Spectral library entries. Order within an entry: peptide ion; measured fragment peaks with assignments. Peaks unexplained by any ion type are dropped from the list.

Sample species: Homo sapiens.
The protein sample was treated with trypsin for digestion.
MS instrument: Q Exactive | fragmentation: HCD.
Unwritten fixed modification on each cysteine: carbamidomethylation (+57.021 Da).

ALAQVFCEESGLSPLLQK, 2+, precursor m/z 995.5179
[147.113,63] = y1 | [157.133,45] = a2 | [185.128,100] = b2 | [256.165,56] = b3 | [258.145,49] = y2-NH3 | [275.171,16] = y2 | [298.176,18] = int(LSP) | [299.172,40] = int(AQV)
[313.187,17] = int(LAQ) | [324.229,15] = int(PLL) | [384.223,22] = b4 | [388.253,24] = y3 | [598.395,81] = y5 | [1360.688,41] = y12 | [1507.746,47] = y13
Conf.: 99%